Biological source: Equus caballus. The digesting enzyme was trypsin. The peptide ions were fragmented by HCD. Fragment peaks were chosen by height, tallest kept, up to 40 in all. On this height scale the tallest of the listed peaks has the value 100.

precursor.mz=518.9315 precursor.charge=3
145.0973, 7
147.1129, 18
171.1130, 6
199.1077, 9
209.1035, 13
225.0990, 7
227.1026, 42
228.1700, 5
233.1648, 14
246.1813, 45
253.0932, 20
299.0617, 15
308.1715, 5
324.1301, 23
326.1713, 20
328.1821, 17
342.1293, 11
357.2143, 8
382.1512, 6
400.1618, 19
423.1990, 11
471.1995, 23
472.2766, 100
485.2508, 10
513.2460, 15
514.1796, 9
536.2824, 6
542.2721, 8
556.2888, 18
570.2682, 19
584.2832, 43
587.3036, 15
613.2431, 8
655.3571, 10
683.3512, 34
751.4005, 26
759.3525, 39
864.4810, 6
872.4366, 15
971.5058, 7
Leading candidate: LFDHAVLGDDPEVK
Reliability: 99%
Monoisotopic mass: 1553.7726 Da
Taxon: Equus caballus
Specificity: one end was not made by the enzyme
Fragment assignments: y(1) = 147.11 | internal AV = 171.11 | internal PE-CO = 199.11 | internal HA = 209.10 | internal DH-CO = 225.10 | internal PE = 227.10 | y(2)-H2O = 228.17 | a(2) = 233.16 | y(2) = 246.18 | internal DH = 253.09 | internal HAV = 308.17 | internal DHA = 324.13 | internal PEV = 326.17 | internal DPE = 342.13 | y(3)-H2O = 357.21 | internal FDH = 400.16 | internal DHAV = 423.20 | internal FDHA = 471.20 | y(4) = 472.28 | a(4) = 485.25 | b(4) = 513.25 | a(5) = 556.29 | b(5) = 584.28 | y(5) = 587.30 | a(6) = 655.36 | b(6) = 683.35 | y(7) = 759.35 | y(8) = 872.44 | y(9) = 971.51